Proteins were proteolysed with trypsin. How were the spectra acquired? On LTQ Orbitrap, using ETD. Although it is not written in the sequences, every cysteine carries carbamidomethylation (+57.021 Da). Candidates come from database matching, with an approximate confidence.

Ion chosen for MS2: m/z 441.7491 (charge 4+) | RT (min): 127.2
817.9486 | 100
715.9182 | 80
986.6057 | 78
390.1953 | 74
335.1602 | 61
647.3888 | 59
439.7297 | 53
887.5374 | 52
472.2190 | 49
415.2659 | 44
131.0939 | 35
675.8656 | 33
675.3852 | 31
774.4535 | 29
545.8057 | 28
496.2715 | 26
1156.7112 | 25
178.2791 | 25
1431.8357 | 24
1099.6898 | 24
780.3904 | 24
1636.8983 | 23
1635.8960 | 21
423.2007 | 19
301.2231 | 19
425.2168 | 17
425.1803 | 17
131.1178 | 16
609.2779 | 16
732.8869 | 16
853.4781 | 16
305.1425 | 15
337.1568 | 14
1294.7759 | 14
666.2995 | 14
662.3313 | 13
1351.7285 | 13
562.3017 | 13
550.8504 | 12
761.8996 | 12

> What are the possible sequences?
{"LLGNM[Oxidation]IVIVLGHHM[Oxidation]GK": "90%"}

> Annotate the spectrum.
817.9486 = c15++ | 715.9182 = c13++ | 986.6057 = c9 | 390.1953 = z7++ | 647.3888 = c12++ | 439.7297 = z8++ | 887.5374 = c8 | 415.2659 = c4 | 131.0939 = z1 | 675.8656 = z12++ | 675.3852 = c6 | 774.4535 = c7 | 545.8057 = z10++ | 496.2715 = z9++ | 1156.7112 = c11 | 1099.6898 = c10 | 301.2231 = c3 | 131.1178 = c1 | 732.8869 = z13++ | 1351.7285 = z12+H | 562.3017 = c5

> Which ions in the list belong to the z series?
z1, z7, z8, z9, z10, z12 and z13.

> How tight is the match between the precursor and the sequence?
The deviation from the calculated m/z of 441.7469 is +4.9 ppm.

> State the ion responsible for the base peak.
mz=817.9486; ion=c15++; description=the first 15 residues (LLGNMIVIVLGHHMG), charge 2+

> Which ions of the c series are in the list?
c1, c3, c4, c5, c6, c7, c8, c9, c10, c11, c12, c13 and c15.